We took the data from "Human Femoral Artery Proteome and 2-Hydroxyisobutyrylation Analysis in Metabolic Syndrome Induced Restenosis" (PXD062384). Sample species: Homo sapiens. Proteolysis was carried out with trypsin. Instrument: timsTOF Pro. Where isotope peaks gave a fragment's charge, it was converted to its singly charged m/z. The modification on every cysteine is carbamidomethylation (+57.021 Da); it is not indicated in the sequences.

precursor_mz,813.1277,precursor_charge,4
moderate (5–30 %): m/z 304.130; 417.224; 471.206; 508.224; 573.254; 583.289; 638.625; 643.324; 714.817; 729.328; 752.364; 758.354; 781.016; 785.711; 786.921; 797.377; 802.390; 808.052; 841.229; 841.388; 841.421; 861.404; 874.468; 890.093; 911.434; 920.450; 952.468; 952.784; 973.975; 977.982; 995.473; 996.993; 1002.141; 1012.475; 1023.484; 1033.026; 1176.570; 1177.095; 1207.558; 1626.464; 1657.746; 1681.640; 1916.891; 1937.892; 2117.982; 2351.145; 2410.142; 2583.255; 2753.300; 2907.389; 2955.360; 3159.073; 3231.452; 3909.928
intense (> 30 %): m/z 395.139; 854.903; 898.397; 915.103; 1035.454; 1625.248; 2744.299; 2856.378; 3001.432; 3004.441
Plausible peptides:
1) SCFLCMVCKKNLDSTTVAVHGEEIYCK, probability 90%
Mods: only the fixed ones | Chemical formula: C137H221N37O44S5 | Calculated mass: 3248.4797 Da | Share of listed intensity explained: 36% | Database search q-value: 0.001 | From protein: Cysteine and glycine-rich protein 1 (CSRP1, P21291) | Position in protein: 33-59 | Observed mass: 3248.482 Da | Residues the ladder does not order: S1-F3, M6-N11, S14-V19, I24-K27
Matched peaks: 583.289: y4; 841.388: y6; 898.397: y7; 1035.454: y8; 797.377: y14 2+; 854.903: y15 2+; 911.434: y16 2+; 861.404: y22 3+; 952.468: y24 3+; 395.139: b3; 508.224: b4; 714.817: b11 2+; 1176.570: b20 2+; 1023.484: y18-H2O 2+; 1625.248: prec 2+